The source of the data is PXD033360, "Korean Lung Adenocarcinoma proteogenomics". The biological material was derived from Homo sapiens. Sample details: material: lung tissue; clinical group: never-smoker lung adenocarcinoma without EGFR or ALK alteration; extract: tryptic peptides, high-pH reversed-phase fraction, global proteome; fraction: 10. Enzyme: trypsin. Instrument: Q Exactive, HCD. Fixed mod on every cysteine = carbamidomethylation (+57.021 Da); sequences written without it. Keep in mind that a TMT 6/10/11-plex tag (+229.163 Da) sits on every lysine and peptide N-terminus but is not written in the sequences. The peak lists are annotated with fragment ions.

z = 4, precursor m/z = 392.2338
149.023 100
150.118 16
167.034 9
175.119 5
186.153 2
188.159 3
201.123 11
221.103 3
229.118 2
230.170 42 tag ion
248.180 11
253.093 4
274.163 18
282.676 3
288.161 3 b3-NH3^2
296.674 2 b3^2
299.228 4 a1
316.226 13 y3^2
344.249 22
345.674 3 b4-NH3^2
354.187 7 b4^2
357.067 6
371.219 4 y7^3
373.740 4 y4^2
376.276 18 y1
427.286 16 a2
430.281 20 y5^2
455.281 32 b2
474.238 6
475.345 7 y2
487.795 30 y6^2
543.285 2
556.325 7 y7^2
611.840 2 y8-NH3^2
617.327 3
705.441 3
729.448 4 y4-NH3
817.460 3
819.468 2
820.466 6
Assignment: PQHDLDRVK
P(correct): 0.99
Other candidates: nothing close
PTMs: only the fixed ones
Elemental formula: C63[13C]8H118N18[15N]2O19
Explained intensity: 48%
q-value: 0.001
Precursor neutral mass: 1564.906 Da
Stretches of unproven order: P1-Q2